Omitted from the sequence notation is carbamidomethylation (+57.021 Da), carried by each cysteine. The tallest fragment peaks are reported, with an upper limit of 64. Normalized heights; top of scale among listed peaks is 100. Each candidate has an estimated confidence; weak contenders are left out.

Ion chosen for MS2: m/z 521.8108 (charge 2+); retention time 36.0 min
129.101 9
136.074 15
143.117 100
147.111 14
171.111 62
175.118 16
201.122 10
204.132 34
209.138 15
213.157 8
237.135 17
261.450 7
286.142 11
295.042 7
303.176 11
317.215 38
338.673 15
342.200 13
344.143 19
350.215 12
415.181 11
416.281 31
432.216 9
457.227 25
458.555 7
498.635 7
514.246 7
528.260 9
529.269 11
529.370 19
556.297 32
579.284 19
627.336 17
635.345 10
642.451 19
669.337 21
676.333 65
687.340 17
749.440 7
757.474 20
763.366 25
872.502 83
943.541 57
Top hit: VADDLIVIGK
Match probability: 99%
Elemental formula: C47H83N11O15 | Precursor mass error: +0.0 ppm | Intensity explained: 62% | Cleavages seen: 9 of 9 | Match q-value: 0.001 | Neutral mass: 1041.607 Da | Termini: one end was not made by the enzyme | Residues the ladder does not order: none
Fragment matches: 129.101 y1-H2O, 143.117 a2, 147.111 y1, 171.111 b2, 204.132 y2, 213.157 IV internal, 286.142 b3, 317.215 y3, 342.200 DLI internal, 344.143 DDL internal, 415.181 ADDL internal, 416.281 y4, 457.227 DDLI internal, 514.246 b5, 529.370 y5, 627.336 b6, 642.451 y6, 757.474 y7, 872.502 y8, 943.541 y9

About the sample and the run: The protein sample was treated with trypsin for digestion. Data were collected with HCD fragmentation on Orbitrap Exploris 480.